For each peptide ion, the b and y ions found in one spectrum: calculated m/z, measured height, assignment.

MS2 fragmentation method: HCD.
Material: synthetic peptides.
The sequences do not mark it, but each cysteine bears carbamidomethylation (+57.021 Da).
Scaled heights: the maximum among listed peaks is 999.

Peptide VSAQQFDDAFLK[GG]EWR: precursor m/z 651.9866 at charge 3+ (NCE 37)
175.1190 280 y1
187.1077 230 b2
258.1448 20 b3
361.1983 619 y2
366.6930 50 y4^2+
386.2034 60 b4
423.2350 90 y5^2+
490.2408 529 y3
496.7693 40 y6^2+
514.2620 40 b5
732.3787 999 y4
776.3574 120 b7
845.4628 859 y5
891.3843 40 b8
962.4214 30 b9
992.5312 549 y6
1063.5684 330 y7
1178.5953 240 y8
1293.6222 330 y9
1440.6907 270 y10
1568.7493 60 y11

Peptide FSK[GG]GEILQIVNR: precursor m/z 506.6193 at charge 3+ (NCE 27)
175.1190 50 y1
194.6188 10 y3^2+
235.1077 40 b2
251.1608 40 y4^2+
289.1619 160 y2
315.1901 50 y5^2+
332.1585 20 b5^2+
371.7321 60 y6^2+
388.2303 699 y3
388.7005 60 b6^2+
445.2425 80 b7^2+
477.2456 40 b3
501.3144 999 y4
509.2718 80 b8^2+
534.2671 20 b4
565.8138 20 b9^2+
629.3729 999 y5
642.3751 60 y10^2+
663.3097 210 b5
685.8912 30 y11^2+
742.4570 150 y6
776.3937 659 b6
889.4778 180 b7
1017.5364 110 b8
1041.6051 10 y9

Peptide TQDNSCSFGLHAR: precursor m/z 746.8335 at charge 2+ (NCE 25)
175.1190 400 y1
230.1135 819 b2
246.1561 250 y2
345.1405 310 b3
383.2150 500 y3
496.2990 90 y4
546.2155 160 b5
553.3205 480 y5
574.7669 260 y10^2+
632.2804 509 y11^2+
696.3097 190 y12^2+
700.3889 210 y6
787.4210 450 y7
947.4516 480 y8
1034.4836 300 y9
1148.5266 380 y10
1247.5110 290 b11
1263.5535 999 y11
1318.5481 130 b12

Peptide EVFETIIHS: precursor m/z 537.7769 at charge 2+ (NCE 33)
229.1183 320 b2
243.1088 999 y2
356.1928 420 y3
376.1867 50 b3
423.7214 70 y7^2+
469.2769 200 y4
570.3246 749 y5
699.3672 440 y6
846.4356 539 y7

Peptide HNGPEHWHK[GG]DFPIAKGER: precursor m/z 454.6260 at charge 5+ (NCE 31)
175.1190 230 y1
245.1426 90 y4^2+
252.1091 250 b2
257.4888 70 y7^3+
280.6612 110 y5^2+
304.1616 30 y2
309.1306 280 b3
336.6461 90 b6^2+
337.2032 60 y6^2+
361.1830 999 y3
385.7296 629 y7^2+
429.6857 60 b7^2+
451.5341 50 b10^3+
459.2638 220 y8^2+
489.2780 500 y4
498.2152 160 b8^2+
500.5569 350 b11^3+
516.7773 100 y9^2+
532.9079 200 b12^3+
535.2260 210 b5
560.3151 929 y5
578.9656 90 y13^3+
619.2841 40 b9^2+
637.8462 40 y10^2+
672.2849 120 b6
676.7976 130 b10^2+
706.3757 50 y11^2+
750.3318 200 b11^2+
770.4519 210 y7
858.3641 110 b7
917.5203 40 y8

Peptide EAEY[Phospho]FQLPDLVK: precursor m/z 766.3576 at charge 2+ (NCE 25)
147.1128 110 y1
201.0870 40 b2
246.1812 70 y2
330.1296 60 b3
359.2653 30 y3
571.3450 999 y5
573.1592 60 b4
666.3178 120 y10^2+
684.4291 370 y6
701.8364 30 y11^2+
720.2277 30 b5
812.4876 200 y7
848.2863 70 b6
959.5560 290 y8
961.3703 80 b7
1202.5857 160 y9
1331.6283 60 y10

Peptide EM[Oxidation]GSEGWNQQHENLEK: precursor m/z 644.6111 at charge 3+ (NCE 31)
147.1128 290 y1
276.1554 200 y2
277.0853 130 b2
385.1956 30 y6^2+
389.2395 70 y3
503.2824 140 y4
570.2756 330 y9^2+
632.3250 170 y5
663.3153 270 y10^2+
691.8260 999 y11^2+
756.3473 400 y12^2+
769.3839 320 y6
799.8633 240 y13^2+
828.3741 999 y14^2+
897.4424 180 y7
1025.5011 150 y8
1139.5439 220 y9
1325.6233 40 y10
1382.6448 40 y11

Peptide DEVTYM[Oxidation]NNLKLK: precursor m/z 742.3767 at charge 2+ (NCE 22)
147.1128 310 y1
245.0768 929 b2
260.1969 480 y2
344.1452 430 b3
388.2918 210 y3
445.1929 360 b4
501.3759 70 y4
520.2839 130 y8^2+
570.8077 949 y9^2+
608.2562 70 b5
612.7819 10 b10^2+
615.4188 70 y5
620.3419 999 y10^2+
684.8632 430 y11^2+
729.4617 250 y6
755.2916 80 b6
876.4971 430 y7
983.3775 50 b8
1039.5604 490 y8
1096.4615 150 b9
1140.6082 679 y9
1224.5565 90 b10
1239.6765 90 y10
1337.6406 240 b11

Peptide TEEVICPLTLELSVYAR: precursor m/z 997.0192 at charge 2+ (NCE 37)
175.1190 140 y1
231.0975 819 b2
246.1561 40 y2
360.1401 999 b3
409.2194 80 y3
459.2086 270 b4
508.2878 70 y4
572.2926 30 b5
595.3198 100 y5
708.4039 190 y6
837.4465 130 y7
950.5306 140 y8
1051.5782 180 y9
1164.6624 70 y10
1261.7151 799 y11
1421.7457 470 y12
1534.8298 170 y13
1633.8982 30 y14

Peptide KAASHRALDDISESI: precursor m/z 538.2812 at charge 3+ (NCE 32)
110.0706 50 H immonium
132.1019 629 y1
200.1394 40 b2
219.1339 739 y2
271.1765 20 b3
348.1765 10 y3
358.2085 20 b4
418.2485 30 b8^2+
475.7620 100 b9^2+
495.2674 10 b5
533.2755 999 b10^2+
589.8174 529 b11^2+
633.3335 440 b12^2+
651.3685 20 b6
697.8548 500 b13^2+
741.3708 250 b14^2+
835.4897 10 b8
950.5167 20 b9
1065.5436 50 b10
1178.6277 30 b11

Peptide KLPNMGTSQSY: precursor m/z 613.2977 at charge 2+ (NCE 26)
182.0812 629 y1
242.1863 330 b2
269.1132 999 y2
321.1756 10 b6^2+
339.2391 20 b3
371.6995 20 b7^2+
397.1718 40 y3
415.2155 20 b8^2+
453.2820 80 b4
479.2448 90 b9^2+
484.2038 70 y4
522.7607 370 b10^2+
584.3225 170 b5
585.2515 10 y5
641.3439 60 b6
642.2729 80 y6
742.3916 220 b7
773.3134 80 y7
829.4236 200 b8
887.3564 30 y8
957.4822 859 b9
984.4091 529 y9
1044.5143 430 b10
1097.4932 20 y10

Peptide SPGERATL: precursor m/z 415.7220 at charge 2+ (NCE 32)
132.1019 60 y1
185.0921 90 b2
233.1496 30 y2
242.1135 10 b3
372.2060 669 y7^2+
460.2878 50 y4
527.2573 20 b5
589.3304 90 y5
598.2944 10 b6
646.3519 999 y6
699.3420 20 b7
743.4046 120 y7